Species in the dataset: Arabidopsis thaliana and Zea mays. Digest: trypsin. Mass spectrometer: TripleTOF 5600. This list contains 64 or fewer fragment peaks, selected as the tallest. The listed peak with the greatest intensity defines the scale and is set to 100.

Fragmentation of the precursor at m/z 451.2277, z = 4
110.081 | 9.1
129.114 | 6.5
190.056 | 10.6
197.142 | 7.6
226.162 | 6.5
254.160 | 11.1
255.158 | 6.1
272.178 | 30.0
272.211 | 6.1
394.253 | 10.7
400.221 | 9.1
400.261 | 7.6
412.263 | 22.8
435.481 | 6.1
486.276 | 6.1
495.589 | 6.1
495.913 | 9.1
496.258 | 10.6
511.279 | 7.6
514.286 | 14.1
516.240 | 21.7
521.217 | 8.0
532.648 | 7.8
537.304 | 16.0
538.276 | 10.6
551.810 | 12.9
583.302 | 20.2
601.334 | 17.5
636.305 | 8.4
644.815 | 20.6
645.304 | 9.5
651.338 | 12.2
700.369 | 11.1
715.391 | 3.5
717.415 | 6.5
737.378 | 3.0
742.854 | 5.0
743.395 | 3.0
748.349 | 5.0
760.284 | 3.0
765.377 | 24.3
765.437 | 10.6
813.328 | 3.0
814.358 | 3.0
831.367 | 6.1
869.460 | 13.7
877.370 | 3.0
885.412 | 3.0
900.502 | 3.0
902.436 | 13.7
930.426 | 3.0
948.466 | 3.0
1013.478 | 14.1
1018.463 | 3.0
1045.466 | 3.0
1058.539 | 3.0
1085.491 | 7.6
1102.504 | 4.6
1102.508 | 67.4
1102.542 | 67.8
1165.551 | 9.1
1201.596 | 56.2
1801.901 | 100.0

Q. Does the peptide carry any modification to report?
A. Reportable modification: yes; acetylation on the N-terminus and oxidation on M1.

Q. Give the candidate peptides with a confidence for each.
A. (+42.01)-M(+15.99)KPVSVAEHNNHQPR (confident, 99%)

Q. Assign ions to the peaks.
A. 129.114 immonium R; 190.056 b1; 254.160 y2-18; 272.178 y2; 400.221 y3; 412.263 KPVS internal; 486.276 a4; 495.589 y13^3+; 496.258 b4-18; 514.286 b4; 516.240 y8^2+; 537.304 y4; 538.276 y14^3+; 583.302 b5-18; 636.305 y11-17^2+; 644.815 y11^2+; 651.338 y5; 700.369 b6; 742.854 y13^2+; 748.349 y6-17; 765.377 y6; 814.358 b14^2+; 885.412 y7-17; 902.436 y7; 1013.478 y8-18; 1085.491 y9-17; 1102.508 y9; 1201.596 y10; 1801.901 precursor

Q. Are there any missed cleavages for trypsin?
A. The peptide contains none.

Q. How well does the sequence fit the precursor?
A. The calculated m/z is 451.2245, so the error is +7.1 ppm.